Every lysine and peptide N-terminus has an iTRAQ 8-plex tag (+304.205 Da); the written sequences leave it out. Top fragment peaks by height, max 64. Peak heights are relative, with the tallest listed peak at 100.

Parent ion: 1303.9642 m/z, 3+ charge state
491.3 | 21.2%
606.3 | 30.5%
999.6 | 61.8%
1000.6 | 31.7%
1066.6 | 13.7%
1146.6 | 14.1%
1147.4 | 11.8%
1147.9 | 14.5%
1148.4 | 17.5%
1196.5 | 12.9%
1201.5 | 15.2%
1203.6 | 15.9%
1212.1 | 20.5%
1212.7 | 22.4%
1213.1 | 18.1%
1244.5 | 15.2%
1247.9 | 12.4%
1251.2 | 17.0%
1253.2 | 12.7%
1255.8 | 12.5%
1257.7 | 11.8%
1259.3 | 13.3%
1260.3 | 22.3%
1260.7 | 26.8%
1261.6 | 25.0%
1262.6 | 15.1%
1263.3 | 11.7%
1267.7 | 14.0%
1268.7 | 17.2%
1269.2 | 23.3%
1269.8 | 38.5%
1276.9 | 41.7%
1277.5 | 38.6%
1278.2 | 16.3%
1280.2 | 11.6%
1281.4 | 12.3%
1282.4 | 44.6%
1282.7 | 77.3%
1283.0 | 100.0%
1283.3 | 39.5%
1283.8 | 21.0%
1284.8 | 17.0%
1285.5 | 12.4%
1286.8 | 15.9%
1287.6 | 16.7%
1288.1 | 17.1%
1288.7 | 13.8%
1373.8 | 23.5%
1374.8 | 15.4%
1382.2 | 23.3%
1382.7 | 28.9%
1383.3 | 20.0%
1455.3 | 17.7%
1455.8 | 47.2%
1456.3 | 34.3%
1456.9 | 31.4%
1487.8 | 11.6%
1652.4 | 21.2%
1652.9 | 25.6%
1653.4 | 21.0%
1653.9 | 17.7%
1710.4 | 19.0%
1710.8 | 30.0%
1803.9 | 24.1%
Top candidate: ADN[+0.9840]NFNKEQQNAFYEILN[+0.9840]M[+15.9949]PNLNEEQR [long shot] / ADN[+0.9840]NFNKEQQNAFYEILNM[+15.9949]PNLNEEQR picked at isotope +1 [long shot] / ADN[+0.9840]NFNKEQQNAFYEILNM[+15.9949]PNLNEEQ[+0.9840]R [long shot] / ADN[+0.9840]NFNKEQQNAFYEILNM[+15.9949]PNLN[+0.9840]EEQR [long shot]
Matched peaks (top candidate):
491.3 | 21.2% "b2"
606.3 | 30.5% "b3"
999.6 | 61.8% "y8 or y16(2+)"
1000.6 | 31.7% "?"
1066.6 | 13.7% "?"
1146.6 | 14.1% "y9"
1147.4 | 11.8% "y9 isotope"
1147.9 | 14.5% "b14(2+)"
1148.4 | 17.5% "?"
1196.5 | 12.9% "?"
1201.5 | 15.2% "?"
1203.6 | 15.9% "?"
1212.1 | 20.5% "b15(2+)"
1212.7 | 22.4% "?"
1213.1 | 18.1% "?"
1244.5 | 15.2% "y10-NH3"
1247.9 | 12.4% "?"
1251.2 | 17.0% "?"
1253.2 | 12.7% "?"
1255.8 | 12.5% "?"
1257.7 | 11.8% "?"
1259.3 | 13.3% "?"
1260.3 | 22.3% "?"
1260.7 | 26.8% "?"
1261.6 | 25.0% "?"
1262.6 | 15.1% "?"
1263.3 | 11.7% "?"
1267.7 | 14.0% "?"
1268.7 | 17.2% "b16(2+)"
1269.2 | 23.3% "?"
1269.8 | 38.5% "?"
1276.9 | 41.7% "?"
1277.5 | 38.6% "?"
1278.2 | 16.3% "?"
1280.2 | 11.6% "?"
1281.4 | 12.3% "?"
1282.4 | 44.6% "?"
1282.7 | 77.3% "?"
1283.0 | 100.0% "?"
1283.3 | 39.5% "?"
1283.8 | 21.0% "?"
1284.8 | 17.0% "?"
1285.5 | 12.4% "?"
1286.8 | 15.9% "?"
1287.6 | 16.7% "?"
1288.1 | 17.1% "?"
1288.7 | 13.8% "?"
1373.8 | 23.5% "b18-H2O(2+)"
1374.8 | 15.4% "?"
1382.2 | 23.3% "?"
1382.7 | 28.9% "b18(2+)"
1383.3 | 20.0% "?"
1455.3 | 17.7% "?"
1455.8 | 47.2% "?"
1456.3 | 34.3% "b19(2+)"
1456.9 | 31.4% "?"
1487.8 | 11.6% "y12"
1652.4 | 21.2% "?"
1652.9 | 25.6% "y24(2+) or b9-H2O"
1653.4 | 21.0% "?"
1653.9 | 17.7% "?"
1710.4 | 19.0% "y25(2+)"
1710.8 | 30.0% "?"
1803.9 | 24.1% "?"

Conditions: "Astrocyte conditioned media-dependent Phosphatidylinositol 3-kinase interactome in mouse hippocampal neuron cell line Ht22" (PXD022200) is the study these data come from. organism=Mus musculus. Light formalin crosslinking, p85 PI3K immunoprecipitation, urea denaturation, TCEP/4-vinylpyridine, trypsin digest, iTRAQ 8plex, pooled; C18 pH 2 cleanup plus high-pH RP fractions; 260-min nano-LC C18, Orbitrap Fusion SPS-MS3 reporter quantification. Conditions of this sample: strain: Ht22; material: cells; extract: PI3K p85 immunoprecipitate; mixed channels: astrocyte conditioned media x3, cell-free media x3, blocking-peptide negative control. Digested with trypsin. Instrument used: Orbitrap Fusion. Fragmentation used: CID. Expect fragment mass errors of up to 0.5 m/z.